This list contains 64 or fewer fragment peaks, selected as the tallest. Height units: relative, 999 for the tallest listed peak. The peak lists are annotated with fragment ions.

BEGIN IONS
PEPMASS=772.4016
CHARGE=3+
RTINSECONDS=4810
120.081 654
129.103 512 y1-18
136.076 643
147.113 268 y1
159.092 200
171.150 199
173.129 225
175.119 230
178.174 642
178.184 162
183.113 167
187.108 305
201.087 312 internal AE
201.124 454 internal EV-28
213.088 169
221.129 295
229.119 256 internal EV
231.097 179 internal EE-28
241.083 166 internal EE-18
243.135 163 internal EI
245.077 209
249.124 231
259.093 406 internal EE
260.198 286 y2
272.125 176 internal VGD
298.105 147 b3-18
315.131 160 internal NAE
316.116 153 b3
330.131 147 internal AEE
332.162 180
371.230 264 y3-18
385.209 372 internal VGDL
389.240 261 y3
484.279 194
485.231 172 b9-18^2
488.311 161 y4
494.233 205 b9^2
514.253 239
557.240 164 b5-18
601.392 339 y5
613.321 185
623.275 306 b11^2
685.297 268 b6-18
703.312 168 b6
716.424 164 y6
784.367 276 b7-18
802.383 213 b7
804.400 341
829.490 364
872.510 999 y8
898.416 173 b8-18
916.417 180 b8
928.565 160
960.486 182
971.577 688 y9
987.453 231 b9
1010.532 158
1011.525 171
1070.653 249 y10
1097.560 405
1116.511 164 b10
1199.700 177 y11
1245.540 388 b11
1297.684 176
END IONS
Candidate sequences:
1. EGEKMQVNAEEVVVGDLVEIK	0.98
Elemental formula: C99H167N25O36S
Calculated monoisotopic mass: 2314.1726 Da
Mass error: +4.5 ppm
Intensity explained: 59%
Backbone bonds with an ion: 15 of 20
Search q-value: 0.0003
Observed mass: 2314.183 Da

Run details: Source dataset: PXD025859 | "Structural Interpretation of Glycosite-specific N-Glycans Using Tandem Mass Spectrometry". Experimental condition: organism: Mus musculus; material: brain; treatment: sialidase. The digest was prepared with trypsin. MS/MS on Orbitrap Fusion Lumos, fragmentation by HCD.